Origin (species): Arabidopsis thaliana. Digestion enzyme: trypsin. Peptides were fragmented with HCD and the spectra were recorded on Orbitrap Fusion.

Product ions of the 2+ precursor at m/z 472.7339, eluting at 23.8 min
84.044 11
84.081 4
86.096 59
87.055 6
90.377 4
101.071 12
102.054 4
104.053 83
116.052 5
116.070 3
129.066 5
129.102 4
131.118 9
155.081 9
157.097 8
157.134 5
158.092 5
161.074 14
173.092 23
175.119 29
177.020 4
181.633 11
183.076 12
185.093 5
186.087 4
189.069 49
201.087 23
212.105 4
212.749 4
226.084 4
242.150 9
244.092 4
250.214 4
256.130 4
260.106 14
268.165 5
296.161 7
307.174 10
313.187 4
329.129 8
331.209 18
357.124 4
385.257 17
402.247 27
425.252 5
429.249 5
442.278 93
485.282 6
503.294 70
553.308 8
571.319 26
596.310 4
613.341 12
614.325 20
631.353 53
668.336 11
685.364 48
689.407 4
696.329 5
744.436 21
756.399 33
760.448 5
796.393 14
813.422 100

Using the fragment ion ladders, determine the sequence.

Neutral mass 943.453 Da (precursor m/z 472.7339, 2+).

From a start of water plus a proton (19.018), the y ions read from the C-terminal end:
y1 175.119: +156.101 = R
y3 385.257: +210.138 = a gap (could be L/I + P, in either order)
y4 442.278: +57.021 = G
y5 571.319: +129.041 = E
y6 685.364: +114.045 = N
y7 756.399: +71.035 = A
y8 813.422: +57.023 = G
How far from the last y ion to MH+? 131.04 = M

Reading the b ions from the N-terminus, with a proton (1.007) as the start:
b2 189.069: +188.062 = a gap (could be G + M, or S + T, in either order)
b3 260.106: +71.037 = A

From these steps alone: MGANEG[gap 210.138]R.

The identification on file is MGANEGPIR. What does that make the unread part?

Gap 210.138 -> PI (210.137)
Peptide mass: 943.455 Da (calculated).

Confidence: very strong, 99%
Fragment ions: 175.119 (y1+), 385.257 (y3+), 442.278 (y4+), 571.319 (y5+), 685.364 (y6+), 756.399 (y7+), 813.422 (y8+), 189.069 (b2+), 260.106 (b3+), 158.092 (y1-NH3+), 425.252 (y4-NH3+), 553.308 (y5-H2O+), 668.336 (y6-NH3+), 796.393 (y8-NH3+), 357.124 (b4-NH3+), 161.074 (a2+), 101.071 (internal GA-CO), 129.066 (internal GA), 155.081 (internal GP), 186.087 (internal AN), 226.084 (internal NE-H2O), 244.092 (internal NE), 268.165 (internal GPI), 84.044 (Imm-E-H2O), 86.096 (Imm-L/I), 87.055 (Imm-N), 102.054 (Imm-E), 104.053 (Imm-M)
Likely interfering peptide: EALQTAGVR/2 at m/z 472.76, with 201.087 (b2+), 331.209 (y3+), 402.247 (y4+), 503.294 (y5+), 631.353 (y6+), 744.436 (y7+)